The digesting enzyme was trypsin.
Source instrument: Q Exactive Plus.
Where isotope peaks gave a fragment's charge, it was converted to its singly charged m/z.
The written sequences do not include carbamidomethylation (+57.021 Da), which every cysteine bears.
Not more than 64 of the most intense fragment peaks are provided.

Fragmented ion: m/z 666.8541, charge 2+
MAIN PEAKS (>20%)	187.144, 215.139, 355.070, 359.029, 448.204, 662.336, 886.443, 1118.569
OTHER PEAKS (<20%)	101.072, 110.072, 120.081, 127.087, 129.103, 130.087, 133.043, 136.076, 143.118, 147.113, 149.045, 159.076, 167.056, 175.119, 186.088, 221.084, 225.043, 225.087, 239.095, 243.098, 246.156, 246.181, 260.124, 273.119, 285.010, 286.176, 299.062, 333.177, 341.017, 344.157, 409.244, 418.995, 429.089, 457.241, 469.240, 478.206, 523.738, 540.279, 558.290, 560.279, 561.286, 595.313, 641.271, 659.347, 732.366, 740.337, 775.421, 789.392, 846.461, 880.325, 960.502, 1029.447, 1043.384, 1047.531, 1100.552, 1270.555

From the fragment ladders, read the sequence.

A precursor at m/z 666.8541 with charge 2+ means a neutral mass of 1331.694 Da.

y ions in order from the C-terminus, measured from water plus a proton (19.018):
y1 147.113: +128.095 = K
y? 333.177: +186.064 = a gap, perhaps W, or A + D, or E + G
y? 448.204: +115.027 = possibly D
y? 561.286: +113.082 = L/I
y? 662.336: +101.050 = T
y? 775.421: +113.085 = L/I
y? 846.461: +71.040 = A
y? 960.502: +114.041 = N
y? 1047.531: +87.029 = S
y? 1118.569: +71.038 = A
Subtract the last y ion from the whole peptide (MH+): 214.13 = a gap, perhaps L/I + T

b series, read from the N-terminus, starting from a proton (1.007):
b2 215.139: +214.132 = a gap, perhaps L/I + T
b3 286.176: +71.037 = A
b? 558.290: +272.114 = an open gap

Together the steps give [gap 214.132]ASNALTL[gap 115.027][gap 186.064]K, with each open stretch written as its mass. L stands for leucine or isoleucine, which have the same mass.

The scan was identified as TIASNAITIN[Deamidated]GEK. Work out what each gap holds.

214.132: TI, 214.132 by calculation
115.027: N[Deamidated], 115.027 by calculation
186.064: GE, 186.064 by calculation
Its calculated mass is 1331.693 Da, and the precursor gives 1331.694.

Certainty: 99%
Peak labels:
  187.144 a2
  1118.569 y11
  215.139 b2
  448.204 y4
  662.336 y6
  775.421 y7
  1047.531 y10
  561.286 y5
  147.113 y1
  333.177 y3
  846.461 y8
  130.087 y1-NH3
  129.103 y1-H2O
  960.502 y9
  286.176 b3
  344.157 int(ASNA)
  273.119 int(ASN)
  1100.552 y11-H2O
  540.279 b6-H2O
  558.290 b6
  469.240 b5-H2O
  186.088 int(NA)
  159.076 int(AS)